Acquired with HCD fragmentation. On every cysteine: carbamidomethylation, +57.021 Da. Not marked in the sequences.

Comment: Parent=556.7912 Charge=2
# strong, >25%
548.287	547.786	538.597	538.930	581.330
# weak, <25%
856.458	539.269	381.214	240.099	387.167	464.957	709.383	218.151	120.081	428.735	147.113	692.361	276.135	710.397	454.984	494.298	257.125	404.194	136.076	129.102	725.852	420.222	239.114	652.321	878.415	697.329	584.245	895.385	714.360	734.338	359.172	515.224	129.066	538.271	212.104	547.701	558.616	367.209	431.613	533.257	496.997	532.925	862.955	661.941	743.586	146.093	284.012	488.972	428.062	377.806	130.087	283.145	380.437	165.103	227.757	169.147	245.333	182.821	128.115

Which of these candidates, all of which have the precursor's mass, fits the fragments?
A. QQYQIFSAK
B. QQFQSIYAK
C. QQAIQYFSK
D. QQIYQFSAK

Choice B (QQFQSIYAK). Matches among the b and y ions: 5 for A, 10 for B, 5 for C and 5 for D.

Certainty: secure
Identified fragments: imm F 120.081; y1-H2O 129.102; y1-NH3 130.087; imm Y 136.076; y1 147.113; y2 218.151; b2-H2O 239.114; b2-NH3 240.099; b2 257.125; internal QF 276.135; y3 381.214; b3-NH3 387.167; b3 404.194; y7-NH3²⁺ 420.222; y7²⁺ 428.735; y4 494.298; b4-NH3 515.224; precursor-H2O²⁺ 547.786; precursor-H2O²⁺ 13C 548.287; y5 581.330; y6-NH3 692.361; y6 709.383; b6-H2O 714.360; y7 856.458; b7-NH3 878.415